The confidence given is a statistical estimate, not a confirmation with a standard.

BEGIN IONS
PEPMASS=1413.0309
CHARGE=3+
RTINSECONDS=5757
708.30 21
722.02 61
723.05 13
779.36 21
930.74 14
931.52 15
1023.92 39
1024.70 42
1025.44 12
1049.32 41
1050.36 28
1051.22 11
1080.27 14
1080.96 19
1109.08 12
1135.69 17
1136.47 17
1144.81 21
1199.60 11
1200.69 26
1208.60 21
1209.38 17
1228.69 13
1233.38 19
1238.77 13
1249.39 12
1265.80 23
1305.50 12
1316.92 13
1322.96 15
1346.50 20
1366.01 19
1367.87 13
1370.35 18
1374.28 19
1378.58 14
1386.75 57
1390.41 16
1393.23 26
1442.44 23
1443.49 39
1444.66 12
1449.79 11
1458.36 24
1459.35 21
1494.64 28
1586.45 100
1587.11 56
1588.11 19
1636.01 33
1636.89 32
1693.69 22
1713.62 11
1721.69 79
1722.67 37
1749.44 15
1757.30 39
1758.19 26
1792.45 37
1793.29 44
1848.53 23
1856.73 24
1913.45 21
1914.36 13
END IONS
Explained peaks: b6-17 708.30, y12^2+ 722.02, b7-17 or y13^2+ 779.36, y18^2+ 1023.92, y19^2+ 1080.96, y20-18^2+ 1135.69, y20^2+ 1144.81, y10 or y21^2+ 1208.60, y26^2+ 1458.36, y29^2+ 1586.45, y30^2+ 1636.01, y32^2+ 1721.69, y33^2+ 1757.30, y34^2+ 1792.45, y35^2+ 1856.73
Top candidate: [+57.0215]-QNLLQAAGNVGQASGELLQQIGESDTDPHFQDVLM[+15.9949]QLAK
Confidence: 30%
Neutral mass: 4236.071 Da

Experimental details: Proteins were cut into peptides with trypsin. Precursor fragmentation: CID. Fragment masses are of low resolution, good to about 0.5 m/z.